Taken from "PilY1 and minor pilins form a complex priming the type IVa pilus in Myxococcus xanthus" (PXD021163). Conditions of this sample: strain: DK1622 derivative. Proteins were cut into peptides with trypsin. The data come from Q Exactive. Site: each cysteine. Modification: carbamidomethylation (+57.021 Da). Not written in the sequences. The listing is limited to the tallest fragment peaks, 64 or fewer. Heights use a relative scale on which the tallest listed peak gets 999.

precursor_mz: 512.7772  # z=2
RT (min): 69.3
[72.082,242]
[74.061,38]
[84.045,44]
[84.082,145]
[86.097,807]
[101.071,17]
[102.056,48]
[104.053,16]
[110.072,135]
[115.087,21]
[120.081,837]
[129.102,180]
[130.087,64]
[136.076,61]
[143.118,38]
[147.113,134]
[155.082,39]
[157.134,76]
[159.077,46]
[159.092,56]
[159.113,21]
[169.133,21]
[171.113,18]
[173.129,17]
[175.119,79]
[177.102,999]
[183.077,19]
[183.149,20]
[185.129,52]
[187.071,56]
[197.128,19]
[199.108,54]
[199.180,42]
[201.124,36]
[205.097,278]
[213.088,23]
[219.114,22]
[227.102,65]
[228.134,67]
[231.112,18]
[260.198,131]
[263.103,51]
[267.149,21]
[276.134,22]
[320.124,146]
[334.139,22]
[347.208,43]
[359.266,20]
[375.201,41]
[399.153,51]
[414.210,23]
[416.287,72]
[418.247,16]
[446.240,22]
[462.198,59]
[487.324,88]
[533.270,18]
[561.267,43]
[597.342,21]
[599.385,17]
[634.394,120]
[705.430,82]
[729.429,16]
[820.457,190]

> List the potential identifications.
GFDAFAGVIK
Estimated confidence: 99%

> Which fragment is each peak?
147.113 -> y1; 260.198 -> y2; 359.266 -> y3; 416.287 -> y4; 487.324 -> y5; 634.394 -> y6; 705.430 -> y7; 820.457 -> y8; 205.097 -> b2; 320.124 -> b3; 129.102 -> y1-18; 130.087 -> y1-17; 177.102 -> a2; 159.077 -> internal DA-28; 187.071 -> internal DA; 219.114 -> internal AF; 228.134 -> internal AGV; 263.103 -> internal FD; 276.134 -> internal FAG; 334.139 -> internal FDA; 375.201 -> internal FAGV; 72.082 -> imm. V; 84.082 -> imm. K-17; 86.097 -> imm. L/I; 120.081 -> imm. F